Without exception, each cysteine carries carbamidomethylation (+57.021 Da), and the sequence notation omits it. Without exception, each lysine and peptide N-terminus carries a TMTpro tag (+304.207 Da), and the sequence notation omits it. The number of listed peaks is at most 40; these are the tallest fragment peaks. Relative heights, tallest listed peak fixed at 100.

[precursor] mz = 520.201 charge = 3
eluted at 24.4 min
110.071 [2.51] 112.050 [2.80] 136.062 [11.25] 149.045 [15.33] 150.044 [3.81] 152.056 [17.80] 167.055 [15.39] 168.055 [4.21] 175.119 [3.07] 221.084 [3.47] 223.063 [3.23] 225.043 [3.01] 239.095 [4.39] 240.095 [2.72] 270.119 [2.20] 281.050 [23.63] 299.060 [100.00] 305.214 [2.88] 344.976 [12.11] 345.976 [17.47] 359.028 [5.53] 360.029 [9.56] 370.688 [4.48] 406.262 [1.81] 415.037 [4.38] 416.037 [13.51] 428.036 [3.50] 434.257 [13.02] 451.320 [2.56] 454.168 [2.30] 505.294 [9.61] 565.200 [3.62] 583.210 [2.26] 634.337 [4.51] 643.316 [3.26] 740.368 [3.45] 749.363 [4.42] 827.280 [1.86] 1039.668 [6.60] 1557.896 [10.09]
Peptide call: EAEDEES(ph)DHN
Posterior probability: 90%
Other possibilities: n/a
Mods: phosphorylation on S7
Elemental formula: C52[13C]7H89N14[15N]2O31P
Monoisotopic mass: 1557.5793 Da
Protein: Eukaryotic translation initiation factor 4 gamma 1 (Eif4g1, Q6NZJ6)
Organism: Mus musculus
Neutral mass: 1557.581 Da
Residues the ladder does not order: E5-D8, H9-N10
Marked peaks:
110.071 → Imm-H
270.119 → y2
305.214 → tag ion
406.262 → a1
434.257 → b1
454.168 → y4-H3PO4
505.294 → b2
583.210 → y5-H3PO4
634.337 → b3
749.363 → b4
827.280 → y7-H3PO4

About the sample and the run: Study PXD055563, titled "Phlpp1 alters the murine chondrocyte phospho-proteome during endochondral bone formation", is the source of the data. In terms of species, the sample is from Mus musculus. The peptides come from proteins digested with trypsin. Source instrument: Orbitrap Fusion Lumos.